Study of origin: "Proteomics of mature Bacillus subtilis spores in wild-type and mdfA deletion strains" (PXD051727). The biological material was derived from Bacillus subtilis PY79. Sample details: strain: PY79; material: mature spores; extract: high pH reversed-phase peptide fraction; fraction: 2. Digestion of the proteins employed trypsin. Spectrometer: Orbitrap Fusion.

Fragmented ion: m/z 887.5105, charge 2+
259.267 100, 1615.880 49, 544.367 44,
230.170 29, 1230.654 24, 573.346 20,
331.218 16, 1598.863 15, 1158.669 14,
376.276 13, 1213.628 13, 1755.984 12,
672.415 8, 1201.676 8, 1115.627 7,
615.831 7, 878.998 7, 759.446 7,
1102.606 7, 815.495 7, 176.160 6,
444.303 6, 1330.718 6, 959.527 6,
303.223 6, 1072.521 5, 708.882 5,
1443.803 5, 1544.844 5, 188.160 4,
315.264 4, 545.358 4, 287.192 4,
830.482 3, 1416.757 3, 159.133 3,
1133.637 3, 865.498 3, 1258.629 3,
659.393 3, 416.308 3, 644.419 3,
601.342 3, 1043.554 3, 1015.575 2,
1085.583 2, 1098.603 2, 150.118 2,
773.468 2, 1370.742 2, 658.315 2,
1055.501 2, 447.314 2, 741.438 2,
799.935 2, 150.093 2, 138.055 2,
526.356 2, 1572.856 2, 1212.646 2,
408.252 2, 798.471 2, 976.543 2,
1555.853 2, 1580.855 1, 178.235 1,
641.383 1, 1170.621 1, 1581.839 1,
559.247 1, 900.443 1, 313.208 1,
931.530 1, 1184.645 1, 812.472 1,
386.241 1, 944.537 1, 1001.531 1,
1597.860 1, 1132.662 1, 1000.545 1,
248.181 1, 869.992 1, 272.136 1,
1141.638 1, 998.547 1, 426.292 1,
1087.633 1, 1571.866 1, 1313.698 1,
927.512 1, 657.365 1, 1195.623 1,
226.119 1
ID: (tmt)-TIEVSAERDPAK(tmt)
Certainty: 99%
Modifications: a TMT 6/10/11-plex tag on the N-terminus and a TMT 6/10/11-plex tag on K12
Molecular formula: C71[13C]8H134N18[15N]2O25
Precursor error: +1.5 ppm
Bonds covered: 11 of 11
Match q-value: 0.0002
Observed mass: 1773.006 Da
Order not fixed by the main ion series: none
Labelled peaks: 230.170 tag ion; 272.136 internal-RD; 303.223 a1; 331.218 b1; 376.276 y1; 416.308 a2; 426.292 b2-18; 444.303 b2; 447.314 y2; 526.356 y3-18; 544.367 y3; 573.346 b3; 601.342 y9(2+); 615.831 b9(2+); 641.383 y4-18; 644.419 a4; 659.393 y4; 672.415 b4; 741.438 b5-18; 759.446 b5; 798.471 y5-17; 812.472 b6-18; 815.495 y5; 830.482 b6; 878.998 parent-17(2+); 927.512 y6-17; 931.530 a7; 944.537 y6; 959.527 b7; 998.547 y7-17; 1015.575 y7; 1085.583 y8-17; 1087.633 a8; 1098.603 b8-17; 1102.606 y8; 1115.627 b8; 1184.645 y9-17; 1201.676 y9; 1212.646 b9-18; 1213.628 b9-17; 1230.654 b9; 1313.698 y10-17; 1330.718 y10; 1443.803 y11